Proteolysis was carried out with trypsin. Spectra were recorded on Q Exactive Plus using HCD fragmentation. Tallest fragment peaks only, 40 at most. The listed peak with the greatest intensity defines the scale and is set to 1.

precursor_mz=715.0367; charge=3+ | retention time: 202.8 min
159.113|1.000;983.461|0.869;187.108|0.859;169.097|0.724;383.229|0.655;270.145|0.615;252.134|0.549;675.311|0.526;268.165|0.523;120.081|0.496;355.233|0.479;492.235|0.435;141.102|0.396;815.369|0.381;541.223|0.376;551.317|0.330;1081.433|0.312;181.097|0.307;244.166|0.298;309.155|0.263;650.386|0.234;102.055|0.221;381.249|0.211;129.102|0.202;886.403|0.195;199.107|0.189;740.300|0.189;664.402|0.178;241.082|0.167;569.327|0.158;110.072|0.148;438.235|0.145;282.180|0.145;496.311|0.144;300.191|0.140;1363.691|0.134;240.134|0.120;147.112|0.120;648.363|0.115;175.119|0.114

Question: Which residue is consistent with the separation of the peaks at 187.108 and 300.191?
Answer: For a gap of 113.083, the match is leucine or isoleucine (L/I), with residue mass 113.084.

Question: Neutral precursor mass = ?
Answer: 2142.088 Da, obtained as 3 × (m/z − 1.00728).

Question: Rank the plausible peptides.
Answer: SVLPTAIPAVLPAAS(+79.97)PC(+57.02)SSPK [0.98]

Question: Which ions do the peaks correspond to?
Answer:
a2: 159.113
y10-98: 983.461
b2: 187.108
b2-18: 169.097
LPTA internal: 383.229
PTA internal: 270.145
PTA-18 internal: 252.134
y6: 675.311
PAV internal: 268.165
y10-98^2: 492.235
y8-98: 815.369
y10^2: 541.223
b6-18: 551.317
y10: 1081.433
PT-18 internal: 181.097
y2: 244.166
IPAV internal: 381.249
y1-18: 129.102
y9-98: 886.403
PT internal: 199.107
b7-18: 664.402
b6: 569.327
b3-18: 282.180
b3: 300.191
y14-98: 1363.691
PAA internal: 240.134
y1: 147.112

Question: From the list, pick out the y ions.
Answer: y1, y2, y6 and y10.

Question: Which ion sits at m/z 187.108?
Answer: The peak at m/z 187.108 is assigned to b2, which represents the first 2 residues (SV), charge 1+.